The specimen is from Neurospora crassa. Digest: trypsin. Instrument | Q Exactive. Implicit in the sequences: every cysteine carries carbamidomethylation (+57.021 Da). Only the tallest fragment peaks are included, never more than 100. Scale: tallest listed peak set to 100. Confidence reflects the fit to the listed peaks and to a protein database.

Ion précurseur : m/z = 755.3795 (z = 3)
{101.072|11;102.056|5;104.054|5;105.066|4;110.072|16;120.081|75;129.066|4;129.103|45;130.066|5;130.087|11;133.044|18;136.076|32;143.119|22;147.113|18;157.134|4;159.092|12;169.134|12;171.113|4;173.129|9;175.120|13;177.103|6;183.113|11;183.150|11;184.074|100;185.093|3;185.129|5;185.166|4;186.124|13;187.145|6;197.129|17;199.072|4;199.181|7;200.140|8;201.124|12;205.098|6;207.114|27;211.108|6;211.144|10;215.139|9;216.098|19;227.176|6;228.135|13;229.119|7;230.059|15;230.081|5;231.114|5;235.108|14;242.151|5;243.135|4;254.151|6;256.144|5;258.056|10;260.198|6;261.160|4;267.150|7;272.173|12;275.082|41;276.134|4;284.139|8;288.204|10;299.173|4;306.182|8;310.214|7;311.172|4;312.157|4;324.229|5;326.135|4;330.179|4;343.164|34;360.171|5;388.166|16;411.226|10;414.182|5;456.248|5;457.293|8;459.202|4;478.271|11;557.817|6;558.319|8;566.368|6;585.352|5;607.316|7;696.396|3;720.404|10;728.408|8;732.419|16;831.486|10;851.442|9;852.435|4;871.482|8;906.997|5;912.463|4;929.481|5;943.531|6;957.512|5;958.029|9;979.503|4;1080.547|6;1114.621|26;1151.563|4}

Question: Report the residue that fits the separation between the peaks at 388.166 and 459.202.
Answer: The interval measures 71.036 and matches alanine (A), residue mass 71.037.

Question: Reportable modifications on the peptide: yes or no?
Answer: No, none to report.

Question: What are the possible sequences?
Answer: CNIAGKPVICATQMLESMIK (prob. 99%)

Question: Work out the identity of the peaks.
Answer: 147.113 -> y_1 +K | 260.198 -> y_2 +I | 478.271 -> y_4 +SM | 607.316 -> y_5 +E | 720.404 -> y_6 +L | 851.442 -> y_7 +M | 979.503 -> y_8 +Q | 1080.547 -> y_9 +T | 275.082 -> b_2 +CN | 388.166 -> b_3 +I | 459.202 -> b_4 +A | 129.103 -> y_1-H2O | 130.087 -> y_1-NH3 | 258.056 -> b_2-NH3 | 133.044 -> a_1 | 360.171 -> a_3 | 101.072 -> immonium Q | 102.056 -> immonium E | 104.054 -> immonium M

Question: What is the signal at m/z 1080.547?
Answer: Peak m/z 1080.547 -> y_9: the last 9 residues (TQMLESMIK), charge 1+.

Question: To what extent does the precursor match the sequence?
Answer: The deviation from the calculated m/z of 755.3805 is -1.3 ppm.

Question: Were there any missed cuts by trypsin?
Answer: Zero missed sites.

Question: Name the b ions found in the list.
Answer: b2, b3 and b4.